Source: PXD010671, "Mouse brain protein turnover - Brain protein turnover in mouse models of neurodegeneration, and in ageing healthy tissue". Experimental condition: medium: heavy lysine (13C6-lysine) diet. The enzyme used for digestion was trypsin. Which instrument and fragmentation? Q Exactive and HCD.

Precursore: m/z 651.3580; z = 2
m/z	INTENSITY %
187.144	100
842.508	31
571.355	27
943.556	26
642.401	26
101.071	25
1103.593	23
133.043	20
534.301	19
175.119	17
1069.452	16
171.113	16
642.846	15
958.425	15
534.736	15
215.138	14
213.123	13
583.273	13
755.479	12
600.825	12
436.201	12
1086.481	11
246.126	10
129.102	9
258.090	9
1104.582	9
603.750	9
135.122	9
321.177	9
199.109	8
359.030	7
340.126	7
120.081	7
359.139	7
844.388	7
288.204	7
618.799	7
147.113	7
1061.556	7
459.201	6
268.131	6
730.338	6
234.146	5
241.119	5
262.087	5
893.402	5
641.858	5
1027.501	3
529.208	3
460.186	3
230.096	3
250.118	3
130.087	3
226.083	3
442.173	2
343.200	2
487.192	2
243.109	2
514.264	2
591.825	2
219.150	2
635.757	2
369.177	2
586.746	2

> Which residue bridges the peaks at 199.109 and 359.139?
gap=160.030; residue=cysteine (C) with carbamidomethylation; residue mass=160.031

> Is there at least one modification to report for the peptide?
Yes, this peptide has carbamidomethylation on C3.

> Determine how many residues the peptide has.
12 residues long.

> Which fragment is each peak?
y1 175.12
y5 571.36
y6 642.40
y7 755.48
y8 842.51
y9 943.56
y10 1103.59
y11++ 600.83
b2 199.11
b3 359.14
b4 460.19
y11-H2O++ 591.83
b4-H2O 442.17
b5-H2O 529.21
a2 171.11
p-NH3++ 642.85
Imm-C(cam) 133.04

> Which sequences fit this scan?
TPC[Carbamidomethyl]TSIAPSLVR (very likely)
Apparently also in the isolation window: TIQNNFFDSSK, charge 2, m/z 650.81; its peaks: y1 147.11, b2 215.14, y2 234.15, y3 321.18, b3 343.20, y4 436.20, y5 583.27, y6 730.34, y7 844.39, y8 958.43, y9 1086.48